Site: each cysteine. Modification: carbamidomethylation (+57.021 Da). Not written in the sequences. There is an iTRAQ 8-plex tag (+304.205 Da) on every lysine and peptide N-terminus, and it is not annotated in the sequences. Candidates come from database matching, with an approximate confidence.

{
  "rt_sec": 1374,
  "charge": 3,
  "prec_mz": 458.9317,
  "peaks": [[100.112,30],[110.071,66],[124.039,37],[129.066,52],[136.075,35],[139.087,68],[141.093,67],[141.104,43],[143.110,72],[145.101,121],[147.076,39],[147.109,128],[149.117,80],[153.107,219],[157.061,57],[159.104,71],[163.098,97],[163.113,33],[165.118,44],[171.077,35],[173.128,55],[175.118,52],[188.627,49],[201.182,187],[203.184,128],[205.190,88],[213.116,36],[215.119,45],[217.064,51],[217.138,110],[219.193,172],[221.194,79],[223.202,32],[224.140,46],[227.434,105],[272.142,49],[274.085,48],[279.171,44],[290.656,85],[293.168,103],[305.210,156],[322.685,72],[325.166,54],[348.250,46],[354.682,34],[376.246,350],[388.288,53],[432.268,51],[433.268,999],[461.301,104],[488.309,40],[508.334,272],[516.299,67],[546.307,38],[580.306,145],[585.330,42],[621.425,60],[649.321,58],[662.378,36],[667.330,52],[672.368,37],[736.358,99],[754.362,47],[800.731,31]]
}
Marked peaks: 508.334 = y2, 621.425 = y3, 376.246 = b1, 433.268 = b2, 580.306 = b3, 667.330 = b4, 754.362 = b5, 649.321 = b4-H2O, 736.358 = b5-H2O, 348.250 = a1, 305.210 = intact tag
Proposed peptide: AGM[Oxidation]SSLKG
Confidence: 99%
Mods: oxidation on M3; Elemental formula: C44[13C]14H103N15[15N]2O18S; Precursor mass error: -4.7 ppm; Explained intensity: 39%; Backbone bonds with an ion: 6 of 7; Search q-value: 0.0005; Precursor neutral mass: 1373.773 Da; Residues whose order the peaks leave open: K7-G8

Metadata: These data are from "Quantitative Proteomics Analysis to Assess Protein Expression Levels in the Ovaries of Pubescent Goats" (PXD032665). Sample: Capra hircus. Experimental condition: strain: Anhui white goat; material: ovary; itraq mix: prepubertal and pubertal ovaries. Enzyme: trypsin. MS instrument: Q Exactive HF.